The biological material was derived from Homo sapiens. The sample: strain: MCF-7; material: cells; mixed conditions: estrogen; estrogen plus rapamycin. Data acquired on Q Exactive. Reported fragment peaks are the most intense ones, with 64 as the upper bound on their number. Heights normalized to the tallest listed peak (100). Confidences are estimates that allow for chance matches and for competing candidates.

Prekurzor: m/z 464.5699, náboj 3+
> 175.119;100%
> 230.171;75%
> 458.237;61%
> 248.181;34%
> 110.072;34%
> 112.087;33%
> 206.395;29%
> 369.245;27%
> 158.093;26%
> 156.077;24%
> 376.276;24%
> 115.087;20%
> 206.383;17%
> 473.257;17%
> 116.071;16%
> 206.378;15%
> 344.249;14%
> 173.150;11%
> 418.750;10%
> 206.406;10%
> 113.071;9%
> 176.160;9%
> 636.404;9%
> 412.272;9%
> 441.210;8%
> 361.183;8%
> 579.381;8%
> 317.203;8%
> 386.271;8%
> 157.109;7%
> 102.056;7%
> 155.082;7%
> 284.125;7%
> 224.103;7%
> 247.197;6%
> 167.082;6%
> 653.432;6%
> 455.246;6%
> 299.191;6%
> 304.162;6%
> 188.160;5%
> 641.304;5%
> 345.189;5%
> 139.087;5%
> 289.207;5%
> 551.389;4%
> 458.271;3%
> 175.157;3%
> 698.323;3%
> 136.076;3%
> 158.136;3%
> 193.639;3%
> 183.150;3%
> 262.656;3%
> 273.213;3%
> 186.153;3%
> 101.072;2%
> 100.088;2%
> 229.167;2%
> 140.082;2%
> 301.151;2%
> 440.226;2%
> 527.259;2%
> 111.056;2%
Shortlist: {"(+229.16)-RPLGNS(+79.97)PGER": "99%"}
Modified residues: a TMT 6/10/11-plex tag on the N-terminus and phosphorylation on S6
Molecular formula: C52[13C]4H96N18[15N]O20P
Source protein: Zinc finger protein 3 (ZNF3, P17036)
Position in protein: 138-147
Protein's organism: Homo sapiens
Observed mass: 1390.688 Da
Peak labels:
> 175.119;100% [y1+]
> 230.171;75% [whole tag]
> 458.237;61% [y4+]
> 248.181;34% [unknown]
> 110.072;34% [unknown]
> 112.087;33% [imm R-NH3]
> 206.395;29% [unknown]
> 369.245;27% [unknown]
> 158.093;26% [y1-NH3+]
> 156.077;24% [unknown]
> 376.276;24% [unknown]
> 115.087;20% [unknown]
> 206.383;17% [unknown]
> 473.257;17% [unknown]
> 116.071;16% [unknown]
> 206.378;15% [unknown]
> 344.249;14% [unknown]
> 173.150;11% [unknown]
> 418.750;10% [b6-H3PO4++]
> 206.406;10% [unknown]
> 113.071;9% [unknown]
> 176.160;9% [unknown]
> 636.404;9% [b4-NH3+]
> 412.272;9% [unknown]
> 441.210;8% [y4-NH3+]
> 361.183;8% [y3+]
> 579.381;8% [b3-NH3+]
> 317.203;8% [unknown]
> 386.271;8% [b1+]
> 157.109;7% [y1-H2O+]
> 102.056;7% [imm E]
> 155.082;7% [unknown]
> 284.125;7% [internal PGE]
> 224.103;7% [unknown]
> 247.197;6% [unknown]
> 167.082;6% [unknown]
> 653.432;6% [b4+]
> 455.246;6% [unknown]
> 299.191;6% [unknown]
> 304.162;6% [y2+]
> 188.160;5% [unknown]
> 641.304;5% [y6-H3PO4+]
> 345.189;5% [unknown]
> 139.087;5% [unknown]
> 289.207;5% [unknown]
> 551.389;4% [unknown]
> 458.271;3% [unknown]
> 175.157;3% [unknown]
> 698.323;3% [y7-H3PO4+]
> 136.076;3% [unknown]
> 158.136;3% [unknown]
> 193.639;3% [b1++]
> 183.150;3% [unknown]
> 262.656;3% [unknown]
> 273.213;3% [unknown]
> 186.153;3% [unknown]
> 101.072;2% [unknown]
> 100.088;2% [unknown]
> 229.167;2% [unknown]
> 140.082;2% [unknown]
> 301.151;2% [unknown]
> 440.226;2% [y4-H2O+]
> 527.259;2% [y5-H3PO4+]
> 111.056;2% [unknown]